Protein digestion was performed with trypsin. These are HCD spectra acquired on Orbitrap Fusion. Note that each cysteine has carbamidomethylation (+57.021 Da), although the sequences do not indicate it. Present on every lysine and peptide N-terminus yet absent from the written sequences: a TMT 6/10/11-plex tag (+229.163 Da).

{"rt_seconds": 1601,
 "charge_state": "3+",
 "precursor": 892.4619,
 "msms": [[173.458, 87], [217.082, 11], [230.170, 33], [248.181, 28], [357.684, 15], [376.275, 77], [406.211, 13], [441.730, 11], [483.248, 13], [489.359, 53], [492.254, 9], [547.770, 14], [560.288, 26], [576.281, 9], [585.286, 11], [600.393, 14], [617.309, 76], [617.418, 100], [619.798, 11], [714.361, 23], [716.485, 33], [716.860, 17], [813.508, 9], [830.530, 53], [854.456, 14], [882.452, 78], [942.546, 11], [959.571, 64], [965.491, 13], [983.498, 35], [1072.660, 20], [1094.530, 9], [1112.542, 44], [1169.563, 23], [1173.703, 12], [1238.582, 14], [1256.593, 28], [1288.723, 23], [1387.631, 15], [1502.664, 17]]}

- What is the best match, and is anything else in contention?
  DAGSGPPATEGSMDTLENVQLK
Match confidence: 99%
Could also be: none in contention

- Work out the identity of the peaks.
  y1 at 376.275; y2 at 489.359; y3 at 617.418; y4 at 716.485; y5 at 830.530; y6 at 959.571; y7 at 1072.660; y8 at 1173.703; y9 at 1288.723; b4 at 560.288; b5 at 617.309; b6 at 714.361; b8 at 882.452; b9 at 983.498; b10 at 1112.542; b11 at 1169.563; b12 at 1256.593; b13 at 1387.631; b14 at 1502.664; y3-17 at 600.393; y5-17 at 813.508; y6-17 at 942.546; b9-18 at 965.491; b10-18 at 1094.530; b12-18 at 1238.582; a8 at 854.456; internal-DT at 217.082; tag ion at 230.170

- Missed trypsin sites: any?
  No.

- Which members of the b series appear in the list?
  b4, b5, b6, b8, b9, b10, b11, b12, b13 and b14.